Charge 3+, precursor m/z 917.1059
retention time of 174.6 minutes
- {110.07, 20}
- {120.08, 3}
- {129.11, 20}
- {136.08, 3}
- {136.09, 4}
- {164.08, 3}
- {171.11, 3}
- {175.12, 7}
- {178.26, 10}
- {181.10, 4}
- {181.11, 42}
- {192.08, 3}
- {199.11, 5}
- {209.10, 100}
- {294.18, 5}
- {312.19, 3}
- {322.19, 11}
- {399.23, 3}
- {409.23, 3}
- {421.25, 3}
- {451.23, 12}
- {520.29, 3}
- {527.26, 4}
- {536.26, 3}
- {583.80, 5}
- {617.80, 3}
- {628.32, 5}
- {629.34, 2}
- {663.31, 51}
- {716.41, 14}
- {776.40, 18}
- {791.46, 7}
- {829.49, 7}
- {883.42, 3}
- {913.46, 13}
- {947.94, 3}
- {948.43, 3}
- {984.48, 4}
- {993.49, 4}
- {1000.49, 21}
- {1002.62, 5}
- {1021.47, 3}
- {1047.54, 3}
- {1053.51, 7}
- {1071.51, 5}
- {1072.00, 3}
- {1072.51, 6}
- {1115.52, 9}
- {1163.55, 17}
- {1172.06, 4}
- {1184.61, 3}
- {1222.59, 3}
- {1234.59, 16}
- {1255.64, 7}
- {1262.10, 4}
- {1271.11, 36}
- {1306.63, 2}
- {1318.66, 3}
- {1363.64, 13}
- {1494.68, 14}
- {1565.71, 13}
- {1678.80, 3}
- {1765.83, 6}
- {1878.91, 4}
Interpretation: HAPTISTFESLAMEAYSHLPDEFR
P(correct): 0.99
Mods: none; Chemical formula: C123H181N31O39S; Error: +3.8 ppm; Backbone bonds with an ion: 22 of 23; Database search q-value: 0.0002; Protein: Hypothetical conserved protein (RHE_CH04086, Q2K2V7); Residues: 14-37; Species: Rhizobium etli; Observed mass: 2748.296 Da; Order not shown by the fragments: P20-D21
What each peak is: 175.12 -> y1, 322.19 -> y2, 451.23 -> y3, 663.31 -> y5, 776.40 -> y6, 913.46 -> y7, 1000.49 -> y8, 1163.55 -> y9, 1234.59 -> y10, 617.80 -> y10^2, 1363.64 -> y11, 1494.68 -> y12, 1565.71 -> y13, 1678.80 -> y14, 1765.83 -> y15, 883.42 -> y15^2, 947.94 -> y16^2, 1021.47 -> y17^2, 1072.00 -> y18^2, 1115.52 -> y19^2, 1172.06 -> y20^2, 1222.59 -> y21^2, 1271.11 -> y22^2, 1306.63 -> y23^2, 209.10 -> b2, 520.29 -> b5, 984.48 -> b9, 1071.51 -> b10, 536.26 -> b10^2, 1184.61 -> b11, 1255.64 -> b12, 628.32 -> b12^2, 1262.10 -> y22-H2O^2, 1053.51 -> b10-H2O, 527.26 -> b10-H2O^2, 583.80 -> b11-H2O^2, 181.11 -> a2, 171.11 -> int(PT-CO), 181.10 -> int(PT-H2O), 199.11 -> int(PT), 294.18 -> int(PTI-H2O), 312.19 -> int(PTI), 399.23 -> int(PTIS), 110.07 -> imm(H), 120.08 -> imm(F), 136.08 -> imm(Y), 1072.51 -> y18^2 13C

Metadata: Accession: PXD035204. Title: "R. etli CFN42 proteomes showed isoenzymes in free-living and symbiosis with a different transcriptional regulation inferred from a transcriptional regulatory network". The sample analysed here came from Rhizobium etli CFN 42. Comparative proteomics of Rhizobium etli CFN42 grown free-living for 6 h in ammonium-succinate minimal medium versus bacteroids isolated from Phaseolus vulgaris nodules at 18 days post-inoculation. Protein profiles were used to identify condition-specific isoenzymes and to infer transcriptional regulatory networks for each state. Experimental condition: strain: CFN42; material: bacteroids from root nodules; setting: symbiosis with Phaseolus vulgaris; time: 18 days post-inoculation. Digest: trypsin. Fragmentation: HCD; instrument: LTQ.